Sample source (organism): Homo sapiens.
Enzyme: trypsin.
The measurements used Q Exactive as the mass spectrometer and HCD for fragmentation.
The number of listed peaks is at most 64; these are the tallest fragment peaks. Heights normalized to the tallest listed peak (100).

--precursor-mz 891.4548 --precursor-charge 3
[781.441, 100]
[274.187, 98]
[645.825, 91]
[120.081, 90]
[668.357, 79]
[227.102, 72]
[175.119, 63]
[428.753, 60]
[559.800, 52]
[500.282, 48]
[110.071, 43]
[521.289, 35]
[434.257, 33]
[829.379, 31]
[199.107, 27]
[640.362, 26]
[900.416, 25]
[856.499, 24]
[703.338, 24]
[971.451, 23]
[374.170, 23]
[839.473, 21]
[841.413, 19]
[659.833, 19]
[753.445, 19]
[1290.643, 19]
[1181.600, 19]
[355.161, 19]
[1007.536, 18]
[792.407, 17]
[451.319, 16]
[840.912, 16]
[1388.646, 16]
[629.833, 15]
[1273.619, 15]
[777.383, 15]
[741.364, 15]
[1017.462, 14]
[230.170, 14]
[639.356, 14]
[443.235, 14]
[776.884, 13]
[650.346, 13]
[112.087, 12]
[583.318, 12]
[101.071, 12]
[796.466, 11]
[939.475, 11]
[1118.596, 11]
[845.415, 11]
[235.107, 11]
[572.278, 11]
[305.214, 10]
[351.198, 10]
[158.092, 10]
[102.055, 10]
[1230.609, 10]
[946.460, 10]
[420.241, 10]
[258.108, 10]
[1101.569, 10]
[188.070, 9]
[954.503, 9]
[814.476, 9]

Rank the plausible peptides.
[TMTpro]-ESFLPEFIN[Deamidated]GDFDSIRPEVR [secure]

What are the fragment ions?
175.119: y1; 274.187: y2; 500.282: y4; 856.499: y7; 428.753: y7 2+; 1118.596: y9; 559.800: y9 2+; 1290.643: y11; 645.825: y11 2+; 703.338: y12 2+; 946.460: y16 2+; 434.257: b1; 521.289: b2; 668.357: b3; 781.441: b4; 1007.536: b6; 158.092: y1-NH3; 639.356: y5-NH3; 839.473: y7-NH3; 420.241: y7-NH3 2+; 954.503: y8-NH3; 1101.569: y9-NH3; 1273.619: y11-NH3; 1388.646: y12-NH3; 650.346: b3-H2O; 640.362: a3; 753.445: a4; 199.107: internal-PE-CO; 227.102: internal-PE; 235.107: internal-SF; 374.170: internal-PEF; 102.055: Imm-E; 112.087: Imm-R-NH3; 120.081: Imm-F; 305.214: tag ion

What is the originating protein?
Thiamine pyrophosphokinase 1 (TPK1, Q9H3S4), residues 61 to 80.

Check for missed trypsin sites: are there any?
No missed sites.

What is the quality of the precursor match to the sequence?
The calculated m/z is 891.4558, so the error is -1.1 ppm.